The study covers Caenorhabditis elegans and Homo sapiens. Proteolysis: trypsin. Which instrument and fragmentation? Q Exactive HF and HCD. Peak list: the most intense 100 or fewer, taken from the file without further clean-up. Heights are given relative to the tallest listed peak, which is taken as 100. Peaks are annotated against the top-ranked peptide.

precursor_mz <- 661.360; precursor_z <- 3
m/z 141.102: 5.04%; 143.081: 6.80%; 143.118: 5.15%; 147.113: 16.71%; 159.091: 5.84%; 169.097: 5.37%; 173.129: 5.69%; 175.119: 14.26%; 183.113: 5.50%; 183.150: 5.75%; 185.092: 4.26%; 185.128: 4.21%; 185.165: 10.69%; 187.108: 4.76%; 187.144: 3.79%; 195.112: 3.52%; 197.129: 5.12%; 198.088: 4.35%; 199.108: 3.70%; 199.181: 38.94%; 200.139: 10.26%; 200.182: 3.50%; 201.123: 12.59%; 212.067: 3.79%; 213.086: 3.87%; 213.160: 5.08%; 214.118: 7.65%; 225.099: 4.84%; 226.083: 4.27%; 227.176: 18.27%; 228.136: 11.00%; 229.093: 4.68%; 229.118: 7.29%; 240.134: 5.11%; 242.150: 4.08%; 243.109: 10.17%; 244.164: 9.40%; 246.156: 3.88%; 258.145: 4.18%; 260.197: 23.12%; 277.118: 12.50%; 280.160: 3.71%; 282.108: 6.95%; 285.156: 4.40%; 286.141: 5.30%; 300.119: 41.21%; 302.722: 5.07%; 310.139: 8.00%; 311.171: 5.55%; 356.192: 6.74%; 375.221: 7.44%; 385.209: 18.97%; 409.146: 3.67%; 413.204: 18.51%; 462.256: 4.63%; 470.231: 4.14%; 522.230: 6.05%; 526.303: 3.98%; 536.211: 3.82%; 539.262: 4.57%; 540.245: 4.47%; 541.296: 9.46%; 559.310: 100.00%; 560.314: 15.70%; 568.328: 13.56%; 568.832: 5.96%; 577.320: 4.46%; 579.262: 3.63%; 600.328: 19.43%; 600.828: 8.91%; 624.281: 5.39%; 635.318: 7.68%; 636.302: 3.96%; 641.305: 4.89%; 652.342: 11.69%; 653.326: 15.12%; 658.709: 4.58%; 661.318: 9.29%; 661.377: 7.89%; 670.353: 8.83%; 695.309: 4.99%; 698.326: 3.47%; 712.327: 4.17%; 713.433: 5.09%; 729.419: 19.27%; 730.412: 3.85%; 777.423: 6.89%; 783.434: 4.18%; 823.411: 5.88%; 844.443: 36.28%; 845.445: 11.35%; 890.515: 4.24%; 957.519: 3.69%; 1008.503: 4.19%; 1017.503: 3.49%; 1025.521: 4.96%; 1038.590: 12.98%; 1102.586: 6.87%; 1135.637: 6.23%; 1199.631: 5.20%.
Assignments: y1 at 147.11 | y2 at 260.20 | y3 at 375.22 | y4 at 462.26 | y5 at 559.31 | y5(2+) at 280.16 | y7 at 729.42 | y8 at 844.44 | y9 at 957.52 | y11 at 1199.63 | y11(2+) at 600.33 | b2 at 227.18 | b5 at 526.30 | b7 at 670.35 | b8 at 783.43 | b10 at 1025.52 | y5-18 at 541.30 | b7-18 at 652.34 | b7-17 at 653.33 | b10-17 at 1008.50 | a2 at 199.18 | internal SI-28 at 173.13 | internal SI-18 at 183.11 | internal PS at 185.09 | internal IA at 185.13 | internal NI-28 at 200.14 | internal SI at 201.12 | internal NI at 228.14 | internal NN at 229.09 | internal ID at 229.12 | internal GSI-18 at 240.13 | internal IQ at 242.15 | internal QN at 243.11 | internal GSI at 258.15 | internal PSD-18 at 282.11 | internal IDG at 286.14 | internal PSD at 300.12 | internal IQN at 356.19 | internal IPSD at 413.20 | a2 isotope at 200.18 | y5 isotope at 560.31 | y11(2+) isotope at 600.83 | y8 isotope at 845.45
Proposed sequence: LIANNGSIQNIDGIPSDIK
How sure: very high, 99%
Theoretical neutral mass: 1981.0480 Da
Backbone bonds with an ion: 12 of 18
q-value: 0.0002
Source protein: Ribonucleoside-diphosphate reductase large subunit (rnr-1, Q03604)
Protein positions: 665-683
Precursor neutral mass: 1981.058 Da
Order not shown by the fragments: A3-N5, G6-S7, Q9-N10, G13-I14